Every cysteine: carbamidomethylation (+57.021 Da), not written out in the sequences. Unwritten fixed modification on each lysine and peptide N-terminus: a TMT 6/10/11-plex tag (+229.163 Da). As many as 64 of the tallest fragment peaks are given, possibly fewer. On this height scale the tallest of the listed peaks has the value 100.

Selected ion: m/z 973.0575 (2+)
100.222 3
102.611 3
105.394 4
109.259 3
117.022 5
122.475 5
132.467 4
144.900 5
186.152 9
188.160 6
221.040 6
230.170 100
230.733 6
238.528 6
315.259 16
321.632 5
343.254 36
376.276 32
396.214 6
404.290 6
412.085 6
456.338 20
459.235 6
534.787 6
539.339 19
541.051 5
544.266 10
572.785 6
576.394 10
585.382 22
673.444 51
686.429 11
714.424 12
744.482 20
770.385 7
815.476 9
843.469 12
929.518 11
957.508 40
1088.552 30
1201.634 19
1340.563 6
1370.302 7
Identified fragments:
376.276  y1
576.394  y3
673.444  y4
744.482  y5
343.254  b1
456.338  b2
585.382  b3
714.424  b4
843.469  b5
957.508  b6
1088.552  b7
1201.634  b8
315.259  a1
686.429  a4
815.476  a5
929.518  a6
230.170  cleaved tag
Peptide call: LIEEENMLAPSLK
Chance of being right: 99%
Close rivals: none in contention
Mods: only the fixed ones
Precursor mass error: -0.2 ppm
Explained intensity: 74%
Cleavages seen: 11 of 12
Source protein: Gamma-tubulin complex component 4 (TUBGCP4, Q9UGJ1)
Location: 243-255
Neutral mass: 1944.100 Da
Stretches of unproven order: S11-L12

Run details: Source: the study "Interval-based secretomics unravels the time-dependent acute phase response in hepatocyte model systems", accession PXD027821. Material from Homo sapiens was analysed. Experimental condition: material: secretome (cell culture supernatant). Proteins were cut into peptides with trypsin. MS used: Q Exactive.